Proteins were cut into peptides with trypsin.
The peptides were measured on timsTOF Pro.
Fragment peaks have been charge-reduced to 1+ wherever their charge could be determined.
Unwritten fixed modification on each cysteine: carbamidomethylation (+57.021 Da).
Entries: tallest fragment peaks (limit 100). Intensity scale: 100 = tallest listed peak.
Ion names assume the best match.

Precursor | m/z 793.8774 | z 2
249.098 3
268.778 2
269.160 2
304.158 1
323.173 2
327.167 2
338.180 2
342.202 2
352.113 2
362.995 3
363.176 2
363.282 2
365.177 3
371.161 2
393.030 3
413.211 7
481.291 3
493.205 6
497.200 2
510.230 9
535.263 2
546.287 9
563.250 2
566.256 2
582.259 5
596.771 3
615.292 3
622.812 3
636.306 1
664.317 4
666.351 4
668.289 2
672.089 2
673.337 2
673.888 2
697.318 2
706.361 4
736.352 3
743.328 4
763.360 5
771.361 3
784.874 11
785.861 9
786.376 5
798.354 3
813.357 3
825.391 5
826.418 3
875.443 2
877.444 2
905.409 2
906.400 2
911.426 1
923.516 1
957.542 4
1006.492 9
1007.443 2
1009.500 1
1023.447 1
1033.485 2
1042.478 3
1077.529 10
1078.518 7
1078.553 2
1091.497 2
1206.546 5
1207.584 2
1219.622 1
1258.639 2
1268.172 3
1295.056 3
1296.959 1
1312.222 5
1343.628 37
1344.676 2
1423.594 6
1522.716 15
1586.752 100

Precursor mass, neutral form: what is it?
1585.740 Da. Working: subtract the proton mass 1.00728 from the m/z, then multiply by 2.

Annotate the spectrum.
304.16: y2, 363.18: b3-H2O, 493.21: b4-NH3, 510.23: b4, 546.29: y4, 563.25: b5-H2O, 736.35: y12++, 784.87: precursor-H2O++, 825.39: b7, 875.44: y7, 1006.49: y8, 1023.45: b9-H2O, 1077.53: y9, 1206.55: y10, 1343.63: y11, 1586.75: precursor

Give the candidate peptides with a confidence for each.
N[+0.9840]KHEAMITDLEER
Confidence: good, 95%